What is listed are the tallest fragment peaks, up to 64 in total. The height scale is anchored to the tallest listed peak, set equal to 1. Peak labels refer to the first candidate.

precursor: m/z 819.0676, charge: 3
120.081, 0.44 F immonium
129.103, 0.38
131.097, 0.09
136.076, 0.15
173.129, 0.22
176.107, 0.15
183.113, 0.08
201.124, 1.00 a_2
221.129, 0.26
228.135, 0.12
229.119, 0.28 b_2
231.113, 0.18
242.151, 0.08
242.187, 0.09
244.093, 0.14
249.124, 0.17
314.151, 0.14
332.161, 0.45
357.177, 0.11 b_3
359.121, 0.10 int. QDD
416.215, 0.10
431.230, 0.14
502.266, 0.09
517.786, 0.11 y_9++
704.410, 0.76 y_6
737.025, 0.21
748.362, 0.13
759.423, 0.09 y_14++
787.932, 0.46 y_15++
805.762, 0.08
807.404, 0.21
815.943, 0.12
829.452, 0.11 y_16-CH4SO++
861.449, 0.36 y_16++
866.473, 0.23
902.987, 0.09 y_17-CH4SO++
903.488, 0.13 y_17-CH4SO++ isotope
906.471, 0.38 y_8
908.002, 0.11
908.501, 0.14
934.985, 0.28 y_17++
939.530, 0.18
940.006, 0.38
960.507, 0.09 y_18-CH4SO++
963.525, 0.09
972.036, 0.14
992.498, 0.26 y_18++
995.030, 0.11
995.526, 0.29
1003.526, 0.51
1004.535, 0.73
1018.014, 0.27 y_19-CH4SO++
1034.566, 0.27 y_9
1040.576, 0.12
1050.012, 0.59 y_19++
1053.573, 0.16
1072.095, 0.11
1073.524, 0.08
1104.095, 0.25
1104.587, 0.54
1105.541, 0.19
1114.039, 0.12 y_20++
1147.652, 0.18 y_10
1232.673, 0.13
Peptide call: DLQDDFM(ox)GGAEIIKSDPVVSFR
Probability: 0.99
Mods: oxidation on M7 | Mass error: +3.0 ppm | Species: Arabidopsis thaliana | Measured neutral mass: 2454.181 Da | Order not fixed by the main ion series: D1-L2, G9-I12, S15-D16, P17-R22

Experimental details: The sample originates from Arabidopsis thaliana. Conditions of this sample: material: aerial parts; treatment: wind 4 m/s for 5 min; genotype: MKK1-TurboID transgenic. The peptides were measured on Orbitrap Fusion Lumos.